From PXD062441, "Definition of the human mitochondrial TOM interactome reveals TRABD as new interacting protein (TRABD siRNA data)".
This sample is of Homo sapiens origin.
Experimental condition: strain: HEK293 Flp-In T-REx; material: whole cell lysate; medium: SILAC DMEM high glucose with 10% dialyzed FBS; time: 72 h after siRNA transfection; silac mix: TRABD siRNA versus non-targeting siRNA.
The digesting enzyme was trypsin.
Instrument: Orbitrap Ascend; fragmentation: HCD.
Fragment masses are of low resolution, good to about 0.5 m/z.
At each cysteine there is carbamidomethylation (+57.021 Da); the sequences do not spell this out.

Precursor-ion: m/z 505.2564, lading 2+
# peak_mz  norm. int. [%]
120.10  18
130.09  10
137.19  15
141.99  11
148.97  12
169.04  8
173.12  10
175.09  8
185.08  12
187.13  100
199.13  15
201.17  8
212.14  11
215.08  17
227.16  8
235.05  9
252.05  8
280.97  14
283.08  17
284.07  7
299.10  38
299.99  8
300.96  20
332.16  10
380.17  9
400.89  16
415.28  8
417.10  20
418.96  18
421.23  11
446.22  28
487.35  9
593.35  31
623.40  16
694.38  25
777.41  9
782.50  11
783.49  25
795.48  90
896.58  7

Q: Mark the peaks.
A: 212.14: y2 +GK(+8.01), 299.10: y3 +S, 446.22: y4 +F, 593.35: y5 +F, 694.38: y6 +T, 795.48: y7 +T, 215.08: b2 +DV, 417.10: b4 +TT, 137.19: y1-H2O, 777.41: y7-H2O, 187.13: a2, 120.10: Imm-F

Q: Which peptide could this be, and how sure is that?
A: DVTTFFSGK(+8.01), almost certain

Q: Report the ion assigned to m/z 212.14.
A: The signal at m/z 212.14 corresponds to y2, namely the last 2 residues (GK), charge 1+.

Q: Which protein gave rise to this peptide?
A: ADP-ribosylation factor GTPase-activating protein 1 (ARFGAP1, Q8N6T3), residues 289 to 297.

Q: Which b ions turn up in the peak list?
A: b2 and b4.